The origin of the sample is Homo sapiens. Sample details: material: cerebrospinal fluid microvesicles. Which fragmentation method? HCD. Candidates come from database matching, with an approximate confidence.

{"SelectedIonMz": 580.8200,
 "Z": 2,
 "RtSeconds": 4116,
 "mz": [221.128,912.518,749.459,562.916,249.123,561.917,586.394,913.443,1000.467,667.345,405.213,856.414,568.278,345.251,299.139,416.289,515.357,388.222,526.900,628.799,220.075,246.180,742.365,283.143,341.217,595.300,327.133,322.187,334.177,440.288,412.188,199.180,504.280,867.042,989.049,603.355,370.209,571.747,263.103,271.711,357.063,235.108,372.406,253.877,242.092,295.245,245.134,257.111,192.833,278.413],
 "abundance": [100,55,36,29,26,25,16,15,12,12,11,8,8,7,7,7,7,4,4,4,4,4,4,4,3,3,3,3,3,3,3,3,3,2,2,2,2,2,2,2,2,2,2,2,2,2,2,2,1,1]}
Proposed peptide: TFYYAVAVVK
ID confidence: 99%
Calculated monoisotopic mass: 1159.6277 Da
Share of listed intensity explained: 62%
Bond coverage: 7 of 9
Source protein: Serotransferrin (TF, P02787)
Residues: 112-121
Order not shown by the fragments: T1-F2, V9-K10
Matched peaks: {"221.128": "a2", "235.108": "int. YA", "246.180": "y2", "249.123": "b2", "299.139": "int. YY-28", "327.133": "int. YY", "334.177": "int. YAV", "341.217": "int. AVAV", "345.251": "y3", "405.213": "int. YAVA", "412.188": "b3", "416.289": "y4", "515.357": "y5", "586.394": "y6", "749.459": "y7", "912.518": "y8"}